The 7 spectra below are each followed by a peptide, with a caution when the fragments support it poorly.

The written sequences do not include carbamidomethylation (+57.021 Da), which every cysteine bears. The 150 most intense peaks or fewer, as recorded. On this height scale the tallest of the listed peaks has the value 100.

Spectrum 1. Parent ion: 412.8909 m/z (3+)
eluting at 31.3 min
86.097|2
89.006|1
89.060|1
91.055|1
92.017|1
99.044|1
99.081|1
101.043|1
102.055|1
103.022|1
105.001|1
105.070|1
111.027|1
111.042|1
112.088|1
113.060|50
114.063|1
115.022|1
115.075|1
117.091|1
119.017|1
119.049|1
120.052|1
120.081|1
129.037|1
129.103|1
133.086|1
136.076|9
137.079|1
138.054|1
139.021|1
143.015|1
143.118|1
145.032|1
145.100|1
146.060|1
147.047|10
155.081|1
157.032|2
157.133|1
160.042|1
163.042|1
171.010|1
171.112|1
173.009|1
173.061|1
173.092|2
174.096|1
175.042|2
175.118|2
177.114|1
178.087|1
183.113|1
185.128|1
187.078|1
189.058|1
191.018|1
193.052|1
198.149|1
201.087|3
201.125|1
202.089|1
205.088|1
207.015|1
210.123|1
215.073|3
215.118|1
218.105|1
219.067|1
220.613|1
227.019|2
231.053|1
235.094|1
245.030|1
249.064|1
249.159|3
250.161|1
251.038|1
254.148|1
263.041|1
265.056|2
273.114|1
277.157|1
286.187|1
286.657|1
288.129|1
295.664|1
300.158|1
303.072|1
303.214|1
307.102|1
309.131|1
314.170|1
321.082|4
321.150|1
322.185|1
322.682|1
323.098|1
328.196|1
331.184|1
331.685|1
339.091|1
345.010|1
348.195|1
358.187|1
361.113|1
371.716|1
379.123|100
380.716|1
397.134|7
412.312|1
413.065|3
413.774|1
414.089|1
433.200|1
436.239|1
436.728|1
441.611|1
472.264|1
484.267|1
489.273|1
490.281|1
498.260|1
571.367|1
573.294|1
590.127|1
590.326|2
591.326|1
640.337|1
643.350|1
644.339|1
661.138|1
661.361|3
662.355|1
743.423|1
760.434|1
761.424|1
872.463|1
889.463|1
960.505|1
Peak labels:
- 86.097: Imm-L/I
- 102.055: Imm-E
- 112.088: Imm-R-NH3
- 136.076: Imm-Y
- 137.079: Imm-Y isotope
- 175.118: y1
- 249.159: a2
- 250.161: a2 isotope
- 277.157: b2
- 286.187: y2-NH3
- 286.657: y5-H2O++
- 295.664: y5++
- 303.214: y2
- 331.184: y6++
- 331.685: y6++ isotope
- 348.195: b3
- 371.716: y7-H2O++
- 380.716: y7++
- 436.239: y8-H2O++
- 436.728: y8-NH3++
- 489.273: y4
- 573.294: y5-NH3
- 590.326: y5
- 591.326: y5 isotope
- 643.350: y6-H2O
- 644.339: y6-NH3
- 661.361: y6
- 760.434: y7
- 889.463: y8
- 960.505: y9
Rank 1: YLAEVATGEKR (probable)
Formula: C54H89N15O18 | Precursor mass error: -0.1 ppm | Intensity explained: 12% | Bonds covered: 8 of 10

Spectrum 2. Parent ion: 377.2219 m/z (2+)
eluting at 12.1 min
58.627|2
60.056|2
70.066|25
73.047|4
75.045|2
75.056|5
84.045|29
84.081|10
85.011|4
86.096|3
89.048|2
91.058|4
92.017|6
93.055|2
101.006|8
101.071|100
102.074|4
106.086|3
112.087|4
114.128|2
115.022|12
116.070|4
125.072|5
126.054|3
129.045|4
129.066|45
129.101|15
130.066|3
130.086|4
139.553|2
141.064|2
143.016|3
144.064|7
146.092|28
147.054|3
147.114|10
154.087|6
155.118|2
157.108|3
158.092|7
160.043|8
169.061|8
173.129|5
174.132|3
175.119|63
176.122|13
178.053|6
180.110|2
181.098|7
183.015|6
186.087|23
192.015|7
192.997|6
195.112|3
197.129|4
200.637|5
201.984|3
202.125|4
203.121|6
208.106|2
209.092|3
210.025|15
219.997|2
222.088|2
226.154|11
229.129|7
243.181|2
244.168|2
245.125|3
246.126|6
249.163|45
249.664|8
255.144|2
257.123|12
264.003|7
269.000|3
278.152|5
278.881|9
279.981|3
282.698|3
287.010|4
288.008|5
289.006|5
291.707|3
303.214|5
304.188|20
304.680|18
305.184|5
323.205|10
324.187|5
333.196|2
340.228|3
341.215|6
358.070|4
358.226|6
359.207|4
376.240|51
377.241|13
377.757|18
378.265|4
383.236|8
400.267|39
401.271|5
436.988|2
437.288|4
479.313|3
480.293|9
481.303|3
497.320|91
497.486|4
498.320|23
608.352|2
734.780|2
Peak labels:
- 70.066: Imm-P
- 84.045: Imm-Q-NH3
- 84.081: Imm-K-NH3
- 101.071: a1
- 102.074: a1 isotope
- 112.087: Imm-R-NH3
- 129.066: int(GA)
- 157.108: y1-H2O
- 158.092: a2
- 169.061: b2-NH3
- 175.119: y1
- 176.122: y1 isotope
- 186.087: b2
- 226.154: int(PK)
- 229.129: a3
- 249.163: y4++
- 249.664: y4++ isotope
- 255.144: y2-NH3
- 257.123: b3
- 304.680: y6-NH3++
- 305.184: y6-NH3++ isotope
- 323.205: int(PKP)
- 383.236: y3-NH3
- 400.267: y3
- 401.271: y3 isotope
- 480.293: y4-NH3
- 497.320: y4
- 498.320: y4 isotope
- 608.352: y6-NH3
Rank 1: QGAPKPR (likely)

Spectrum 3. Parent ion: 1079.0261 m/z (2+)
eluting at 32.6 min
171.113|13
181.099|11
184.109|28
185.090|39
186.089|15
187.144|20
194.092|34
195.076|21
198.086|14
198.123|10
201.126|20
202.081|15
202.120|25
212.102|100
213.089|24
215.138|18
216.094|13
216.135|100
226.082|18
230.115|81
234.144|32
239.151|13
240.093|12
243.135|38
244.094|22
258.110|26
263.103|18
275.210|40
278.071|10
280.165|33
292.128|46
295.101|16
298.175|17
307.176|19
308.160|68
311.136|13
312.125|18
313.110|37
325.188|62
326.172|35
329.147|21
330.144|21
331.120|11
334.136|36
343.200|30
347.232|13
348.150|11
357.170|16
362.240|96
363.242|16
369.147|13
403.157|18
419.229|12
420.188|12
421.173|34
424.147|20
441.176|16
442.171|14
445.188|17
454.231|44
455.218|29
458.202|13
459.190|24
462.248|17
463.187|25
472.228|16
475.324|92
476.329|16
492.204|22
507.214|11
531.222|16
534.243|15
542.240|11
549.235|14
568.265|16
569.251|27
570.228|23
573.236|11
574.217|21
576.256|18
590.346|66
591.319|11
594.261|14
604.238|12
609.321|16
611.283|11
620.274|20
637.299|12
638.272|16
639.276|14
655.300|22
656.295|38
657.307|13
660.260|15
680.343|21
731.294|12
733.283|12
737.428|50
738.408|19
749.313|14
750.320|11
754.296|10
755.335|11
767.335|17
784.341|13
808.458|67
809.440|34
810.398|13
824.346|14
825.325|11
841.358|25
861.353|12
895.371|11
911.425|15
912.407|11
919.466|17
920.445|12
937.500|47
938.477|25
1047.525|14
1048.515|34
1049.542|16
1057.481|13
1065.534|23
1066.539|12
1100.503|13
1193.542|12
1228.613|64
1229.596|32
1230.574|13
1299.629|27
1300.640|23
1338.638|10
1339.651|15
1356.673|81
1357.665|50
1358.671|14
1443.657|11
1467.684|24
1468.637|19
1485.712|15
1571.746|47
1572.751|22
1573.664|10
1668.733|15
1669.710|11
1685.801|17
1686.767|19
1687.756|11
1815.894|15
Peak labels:
- 186.089: int(QG)
- 187.144: int(TI-CO)
- 198.123: int(SK-H2O)
- 201.126: int(IS)
- 202.081: int(NS)
- 202.120: a2
- 212.102: b2-H2O
- 213.089: b2-NH3
- 215.138: int(TI)
- 216.135: int(SK)
- 226.082: int(EN-H2O)
- 230.115: b2
- 243.135: int(IE)
- 244.094: int(EN)
- 258.110: int(QE)
- 263.103: int(FD)
- 275.210: y2
- 292.128: int(YQ)
- 311.136: int(QEA-H2O)
- 325.188: b3-H2O
- 326.172: b3-NH3
- 329.147: int(QEA)
- 343.200: b3
- 362.240: y3
- 363.242: y3 isotope
- 420.188: int(QGAY)
- 421.173: int(YQE)
- 454.231: b4-H2O
- 455.218: b4-NH3
- 463.187: int(EAFD)
- 475.324: y4
- 476.329: y4 isotope
- 568.265: b5-H2O
- 569.251: b5-NH3
- 590.346: y5
- 655.300: b6-H2O
- 656.295: b6-NH3
- 737.428: y6
- 784.341: b7-NH3
- 808.458: y7
- 841.358: b8-NH3
- 911.425: b9-H2O
- 912.407: b9-NH3
- 937.500: y8
- 1048.515: y9-NH3
- 1228.613: y10
- 1339.651: y12-NH3
- 1356.673: y12
- 1357.665: y12 isotope
- 1358.671: y12 2nd isotope
- 1467.684: y13-NH3
- 1571.746: y14
- 1572.751: y14 isotope
- 1685.801: y15
Rank 1: QTIENSQGAYQEAFDISKK (confident)
Formula: C93H145N25O34 | Precursor mass error: -0.4 ppm | Intensity explained: 54% | Bonds covered: 13 of 18

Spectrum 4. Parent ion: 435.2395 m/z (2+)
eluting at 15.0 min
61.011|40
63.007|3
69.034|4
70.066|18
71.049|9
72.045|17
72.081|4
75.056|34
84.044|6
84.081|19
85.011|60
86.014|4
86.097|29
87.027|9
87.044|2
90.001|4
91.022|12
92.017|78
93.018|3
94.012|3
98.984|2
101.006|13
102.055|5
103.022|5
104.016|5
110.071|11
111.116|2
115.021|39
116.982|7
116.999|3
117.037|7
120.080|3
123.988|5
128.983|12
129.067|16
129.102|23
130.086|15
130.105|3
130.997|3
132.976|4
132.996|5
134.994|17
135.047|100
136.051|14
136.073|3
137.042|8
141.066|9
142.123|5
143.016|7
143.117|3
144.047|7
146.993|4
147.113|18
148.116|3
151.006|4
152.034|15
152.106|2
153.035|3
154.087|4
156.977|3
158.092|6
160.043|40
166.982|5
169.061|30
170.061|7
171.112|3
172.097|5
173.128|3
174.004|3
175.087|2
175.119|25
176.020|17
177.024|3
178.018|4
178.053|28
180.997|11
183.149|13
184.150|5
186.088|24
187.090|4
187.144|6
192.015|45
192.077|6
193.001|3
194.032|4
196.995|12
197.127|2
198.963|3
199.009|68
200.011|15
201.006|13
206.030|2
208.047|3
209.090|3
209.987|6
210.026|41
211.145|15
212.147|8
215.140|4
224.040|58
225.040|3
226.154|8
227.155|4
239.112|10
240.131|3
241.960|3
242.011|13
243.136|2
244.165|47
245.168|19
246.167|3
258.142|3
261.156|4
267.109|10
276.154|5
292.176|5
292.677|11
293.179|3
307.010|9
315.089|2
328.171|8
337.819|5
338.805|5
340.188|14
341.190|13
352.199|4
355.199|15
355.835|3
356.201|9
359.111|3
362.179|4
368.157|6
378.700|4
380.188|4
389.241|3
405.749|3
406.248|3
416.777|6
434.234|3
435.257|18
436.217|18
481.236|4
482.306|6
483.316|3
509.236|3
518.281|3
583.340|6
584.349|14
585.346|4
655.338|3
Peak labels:
- 84.044: Imm-E-H2O
- 84.081: Imm-K-NH3
- 86.097: Imm-L/I
- 102.055: Imm-E
- 110.071: Imm-H
- 129.102: y1-H2O
- 130.086: y1-NH3
- 130.105: y1-H2O isotope
- 147.113: y1
- 148.116: y1 isotope
- 187.144: a2
- 197.127: b2-H2O
- 215.140: b2
- 258.142: y2-H2O
- 276.154: y2
- 328.171: y5++
- 352.199: b3
- 378.700: y6++
- 389.241: y3
- 481.236: b4
- 518.281: y4
- 655.338: y5
Rank 1: LTHELEK (probable)
Formula: C38H64N10O13 | Precursor mass error: -1.1 ppm | Intensity explained: 11% | Bonds covered: 6 of 6

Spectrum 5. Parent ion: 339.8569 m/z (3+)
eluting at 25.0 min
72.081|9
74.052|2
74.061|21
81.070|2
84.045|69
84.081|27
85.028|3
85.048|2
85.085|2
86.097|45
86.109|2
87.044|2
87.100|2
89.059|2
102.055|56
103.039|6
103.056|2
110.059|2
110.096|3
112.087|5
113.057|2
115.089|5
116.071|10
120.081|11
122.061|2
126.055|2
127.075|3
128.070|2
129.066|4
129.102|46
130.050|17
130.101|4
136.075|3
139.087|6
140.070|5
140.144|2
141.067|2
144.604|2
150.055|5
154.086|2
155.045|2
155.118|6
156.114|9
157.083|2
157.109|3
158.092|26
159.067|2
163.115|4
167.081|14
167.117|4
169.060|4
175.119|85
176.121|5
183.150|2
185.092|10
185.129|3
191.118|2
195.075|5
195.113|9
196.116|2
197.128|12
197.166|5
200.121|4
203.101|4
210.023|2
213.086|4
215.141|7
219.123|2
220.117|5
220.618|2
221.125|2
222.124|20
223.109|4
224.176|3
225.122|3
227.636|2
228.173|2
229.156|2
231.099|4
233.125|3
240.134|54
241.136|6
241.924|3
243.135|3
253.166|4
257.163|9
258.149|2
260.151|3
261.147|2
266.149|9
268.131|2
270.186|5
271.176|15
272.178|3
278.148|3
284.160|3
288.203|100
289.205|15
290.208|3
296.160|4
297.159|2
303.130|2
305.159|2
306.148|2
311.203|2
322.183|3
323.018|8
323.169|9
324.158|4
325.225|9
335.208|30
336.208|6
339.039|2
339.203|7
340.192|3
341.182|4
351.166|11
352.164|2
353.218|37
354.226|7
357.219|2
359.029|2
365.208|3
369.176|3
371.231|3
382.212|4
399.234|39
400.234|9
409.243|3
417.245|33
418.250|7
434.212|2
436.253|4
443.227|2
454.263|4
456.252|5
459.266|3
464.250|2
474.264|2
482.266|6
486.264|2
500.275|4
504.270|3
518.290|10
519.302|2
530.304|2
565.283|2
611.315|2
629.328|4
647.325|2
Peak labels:
- 74.061: Imm-T
- 84.045: Imm-E-H2O
- 84.081: Imm-K-NH3
- 85.048: Imm-E-H2O isotope
- 85.085: Imm-K-NH3 isotope
- 86.097: Imm-L/I
- 87.100: Imm-L/I isotope
- 102.055: a1
- 112.087: Imm-R-NH3
- 144.604: y2++
- 157.109: y1-H2O
- 158.092: y1-NH3
- 175.119: y1
- 176.121: y1 isotope
- 200.121: y3-H2O++
- 203.101: int(ET-CO)
- 213.086: int(ET-H2O)
- 215.141: int(IE-CO)
- 225.122: int(IE-H2O)
- 231.099: int(ET)
- 240.134: b2-H2O
- 241.136: b2-H2O isotope
- 243.135: int(IE)
- 258.149: b2
- 271.176: y2-NH3
- 272.178: y2-NH3 isotope
- 288.203: y2
- 289.205: y2 isotope
- 290.208: y2 2nd isotope
- 353.218: b3-H2O
- 371.231: b3
- 399.234: y3-H2O
- 400.234: y3-H2O isotope
- 417.245: y3
- 418.250: y3 isotope
- 436.253: y7-NH3++
- 482.266: b4-H2O
- 500.275: b4
- 518.290: y4
- 629.328: y5-H2O
- 647.325: y5
Rank 1: EKIETELR (confident)
Formula: C43H76N12O16 | Precursor mass error: -1.3 ppm | Intensity explained: 58% | Bonds covered: 6 of 7

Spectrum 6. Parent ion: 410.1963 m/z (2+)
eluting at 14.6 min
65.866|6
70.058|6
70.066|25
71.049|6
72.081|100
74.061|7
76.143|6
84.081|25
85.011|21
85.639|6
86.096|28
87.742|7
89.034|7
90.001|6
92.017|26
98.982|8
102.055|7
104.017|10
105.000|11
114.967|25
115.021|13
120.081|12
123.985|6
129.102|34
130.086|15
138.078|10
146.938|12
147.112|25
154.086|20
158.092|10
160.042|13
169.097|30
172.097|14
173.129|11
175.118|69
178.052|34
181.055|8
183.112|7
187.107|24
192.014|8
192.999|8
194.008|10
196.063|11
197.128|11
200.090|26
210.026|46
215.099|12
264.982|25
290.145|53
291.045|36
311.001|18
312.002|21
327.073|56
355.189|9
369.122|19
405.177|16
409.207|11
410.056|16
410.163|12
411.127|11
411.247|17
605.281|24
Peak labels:
- 72.081: Imm-V
- 86.096: Imm-L/I
- 158.092: y1-NH3
- 175.118: y1
- 187.107: a2
- 215.099: b2
- 290.145: y2
- 405.177: y3
- 605.281: y5
Rank 1: VDSIDDR (unlikely)

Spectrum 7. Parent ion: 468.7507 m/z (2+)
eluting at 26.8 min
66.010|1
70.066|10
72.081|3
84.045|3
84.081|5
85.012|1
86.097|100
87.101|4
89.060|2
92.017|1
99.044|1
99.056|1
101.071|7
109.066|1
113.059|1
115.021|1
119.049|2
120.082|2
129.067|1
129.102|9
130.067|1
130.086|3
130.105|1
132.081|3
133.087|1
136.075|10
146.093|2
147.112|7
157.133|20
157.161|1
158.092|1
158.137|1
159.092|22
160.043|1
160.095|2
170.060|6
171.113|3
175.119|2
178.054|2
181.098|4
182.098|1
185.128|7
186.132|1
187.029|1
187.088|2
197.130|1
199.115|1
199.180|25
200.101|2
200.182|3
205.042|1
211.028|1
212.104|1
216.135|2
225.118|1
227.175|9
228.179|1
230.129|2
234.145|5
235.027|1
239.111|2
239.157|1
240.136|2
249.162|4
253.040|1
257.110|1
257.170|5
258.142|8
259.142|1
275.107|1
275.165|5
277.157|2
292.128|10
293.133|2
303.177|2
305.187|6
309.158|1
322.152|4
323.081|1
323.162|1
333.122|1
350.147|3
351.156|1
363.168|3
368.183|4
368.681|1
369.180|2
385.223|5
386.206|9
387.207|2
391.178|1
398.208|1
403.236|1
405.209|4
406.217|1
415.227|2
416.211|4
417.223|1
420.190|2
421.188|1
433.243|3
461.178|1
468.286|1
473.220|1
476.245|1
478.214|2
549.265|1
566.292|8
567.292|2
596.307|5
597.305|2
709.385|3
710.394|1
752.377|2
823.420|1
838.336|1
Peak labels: nothing assigned
Rank 1: no peptide assigned

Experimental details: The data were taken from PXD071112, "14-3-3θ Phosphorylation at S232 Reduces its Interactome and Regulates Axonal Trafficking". Organism of origin: Mus musculus. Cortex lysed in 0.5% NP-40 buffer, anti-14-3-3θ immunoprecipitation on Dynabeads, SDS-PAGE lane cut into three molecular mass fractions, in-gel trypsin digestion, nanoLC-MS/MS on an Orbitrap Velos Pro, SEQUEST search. Proteins were proteolysed with trypsin. Instrument = LTQ Orbitrap Velos; fragmentation = HCD.